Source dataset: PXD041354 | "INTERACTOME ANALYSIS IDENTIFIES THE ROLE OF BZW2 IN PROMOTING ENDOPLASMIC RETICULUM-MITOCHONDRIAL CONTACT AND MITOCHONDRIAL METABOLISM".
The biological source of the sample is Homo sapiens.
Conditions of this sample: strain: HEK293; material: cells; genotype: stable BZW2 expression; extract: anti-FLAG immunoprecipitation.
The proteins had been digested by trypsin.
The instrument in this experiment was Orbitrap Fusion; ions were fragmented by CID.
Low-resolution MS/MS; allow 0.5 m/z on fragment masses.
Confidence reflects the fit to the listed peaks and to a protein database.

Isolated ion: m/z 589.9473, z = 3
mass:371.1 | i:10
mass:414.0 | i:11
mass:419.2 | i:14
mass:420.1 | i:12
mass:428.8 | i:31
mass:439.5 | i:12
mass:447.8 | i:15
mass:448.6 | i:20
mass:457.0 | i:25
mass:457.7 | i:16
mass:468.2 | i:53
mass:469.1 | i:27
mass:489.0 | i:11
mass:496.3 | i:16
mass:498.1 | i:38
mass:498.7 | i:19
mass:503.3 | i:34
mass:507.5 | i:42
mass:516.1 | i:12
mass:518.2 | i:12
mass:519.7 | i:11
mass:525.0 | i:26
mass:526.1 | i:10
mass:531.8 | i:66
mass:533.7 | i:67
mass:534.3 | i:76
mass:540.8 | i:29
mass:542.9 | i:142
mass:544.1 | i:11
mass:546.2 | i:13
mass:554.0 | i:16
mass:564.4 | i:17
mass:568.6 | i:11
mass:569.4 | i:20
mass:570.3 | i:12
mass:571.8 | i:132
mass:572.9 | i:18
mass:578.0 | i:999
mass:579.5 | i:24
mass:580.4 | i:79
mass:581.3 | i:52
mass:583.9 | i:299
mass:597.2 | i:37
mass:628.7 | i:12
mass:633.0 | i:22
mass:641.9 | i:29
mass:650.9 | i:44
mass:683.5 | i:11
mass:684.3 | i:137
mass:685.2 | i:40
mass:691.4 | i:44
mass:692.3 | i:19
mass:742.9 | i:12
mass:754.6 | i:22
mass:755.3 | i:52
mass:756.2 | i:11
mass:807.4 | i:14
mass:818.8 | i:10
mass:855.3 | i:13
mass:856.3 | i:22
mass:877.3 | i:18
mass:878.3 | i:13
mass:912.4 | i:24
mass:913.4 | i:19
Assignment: ELHNTPYGTASEPSEK(+8)
Probability correct: 99%
Not ruled out: none close
Share of listed intensity explained: 27%
Bond coverage: 5 of 15
Source protein: BTB/POZ domain-containing protein KCTD5 (KCTD5, Q9NXV2)
Residues: 208-223
Organism: Homo sapiens
Precursor neutral mass: 1766.820 Da
Residues whose order the peaks leave open: E1-G8, P13-K16
Interpreted peaks: 468.2: y4 | 597.2: y5 | 684.3: y6 | 755.3: y7 | 856.3: y8 | 912.4: b8 | 542.9: b10(2+) | 650.9: b12(2+) | 583.9: p-18(3+) | 685.2: y6 13C | 756.2: y7 13C